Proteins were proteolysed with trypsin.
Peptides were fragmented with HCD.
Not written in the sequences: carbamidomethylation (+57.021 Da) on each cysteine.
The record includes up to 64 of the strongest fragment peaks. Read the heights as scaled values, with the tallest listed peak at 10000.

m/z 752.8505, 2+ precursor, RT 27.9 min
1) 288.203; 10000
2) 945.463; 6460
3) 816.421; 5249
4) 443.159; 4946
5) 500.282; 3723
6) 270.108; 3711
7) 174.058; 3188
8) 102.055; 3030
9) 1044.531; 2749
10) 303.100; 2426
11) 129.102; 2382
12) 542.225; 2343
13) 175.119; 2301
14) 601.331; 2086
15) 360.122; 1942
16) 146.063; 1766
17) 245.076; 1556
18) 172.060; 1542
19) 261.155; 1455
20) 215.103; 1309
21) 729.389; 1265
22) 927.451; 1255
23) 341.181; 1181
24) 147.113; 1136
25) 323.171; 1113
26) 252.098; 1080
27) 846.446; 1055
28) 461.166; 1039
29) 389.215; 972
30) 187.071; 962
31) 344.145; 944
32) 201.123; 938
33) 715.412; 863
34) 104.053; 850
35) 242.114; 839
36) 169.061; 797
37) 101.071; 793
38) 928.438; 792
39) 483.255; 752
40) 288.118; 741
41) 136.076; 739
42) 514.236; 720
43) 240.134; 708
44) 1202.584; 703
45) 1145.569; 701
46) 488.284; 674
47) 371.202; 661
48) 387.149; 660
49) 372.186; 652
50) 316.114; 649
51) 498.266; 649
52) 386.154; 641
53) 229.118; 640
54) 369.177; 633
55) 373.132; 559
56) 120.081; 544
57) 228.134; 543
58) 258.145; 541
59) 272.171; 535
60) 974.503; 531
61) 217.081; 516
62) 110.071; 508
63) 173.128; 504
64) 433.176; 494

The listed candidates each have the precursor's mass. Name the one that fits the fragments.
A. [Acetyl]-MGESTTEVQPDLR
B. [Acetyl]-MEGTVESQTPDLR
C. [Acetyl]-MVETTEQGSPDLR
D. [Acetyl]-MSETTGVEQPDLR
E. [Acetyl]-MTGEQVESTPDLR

B
Matched b and y ions per candidate: 6 for A, 13 for B, 4 for C, 4 for D and 7 for E.

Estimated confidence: almost certain
Identified fragments: y1 at 175.119, y2 at 288.203, y4 at 500.282, y5 at 601.331, y6 at 729.389, y7 at 816.421, y8 at 945.463, y9 at 1044.531, y10 at 1145.569, b1 at 174.058, b2 at 303.100, b3 at 360.122, b4 at 461.166, y4-NH3 at 483.255, y8-H2O at 927.451, y8-NH3 at 928.438, b4-H2O at 443.159, b5-H2O at 542.225, a1 at 146.063, a4 at 433.176, EG-H2O internal at 169.061, TV-CO internal at 173.128, EG internal at 187.071, TV internal at 201.123, ES internal at 217.081, VE internal at 229.118, GTV-H2O internal at 240.134, GTV internal at 258.145, EGT-H2O internal at 270.108, EGT internal at 288.118, Q immonium at 101.071, E immonium at 102.055, M immonium at 104.053